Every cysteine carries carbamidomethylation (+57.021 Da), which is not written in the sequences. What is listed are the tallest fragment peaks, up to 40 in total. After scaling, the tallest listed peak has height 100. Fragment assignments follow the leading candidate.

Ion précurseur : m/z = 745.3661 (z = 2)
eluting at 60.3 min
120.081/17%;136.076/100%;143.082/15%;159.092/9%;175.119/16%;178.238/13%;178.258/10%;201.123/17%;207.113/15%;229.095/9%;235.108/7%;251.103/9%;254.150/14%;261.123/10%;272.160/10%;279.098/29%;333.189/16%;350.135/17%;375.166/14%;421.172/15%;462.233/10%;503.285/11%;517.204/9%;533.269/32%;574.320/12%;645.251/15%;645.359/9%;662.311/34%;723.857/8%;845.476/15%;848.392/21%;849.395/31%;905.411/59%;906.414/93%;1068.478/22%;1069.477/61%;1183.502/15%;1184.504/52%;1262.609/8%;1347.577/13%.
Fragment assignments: imm. F 120.081, y5 503.285, b5 517.204, y6 574.320, y7 645.359, y9 845.476
Match: [-17.0265]-QGSFNQVTAAGAVEK
Estimated confidence: probable, 90%
Chemical formula: C64H100N18O23; Mass error: -2.2 ppm; Explained intensity: 8%; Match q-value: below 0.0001; Taxon: Moorella thermoacetica; Neutral mass: 1488.718 Da
Further peaks fit a co-eluting peptide: AAYDYGWEAEASR, charge 2, m/z 744.82; its peaks: b2 143.082, y1 175.119, y3 333.189, b4 421.172, y4 462.233, y5 533.269, y6 662.311, y7 848.392, y8 905.411, y9 1068.478, y10 1183.502

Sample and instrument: Sample species: Moorella thermoacetica ATCC 39073. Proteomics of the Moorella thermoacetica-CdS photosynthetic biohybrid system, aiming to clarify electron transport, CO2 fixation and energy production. Recorded for this sample: strain: ATCC 39073. The protein sample was treated with trypsin for digestion. The peptide ions were fragmented by HCD; the mass spectrometer was Orbitrap Fusion Lumos.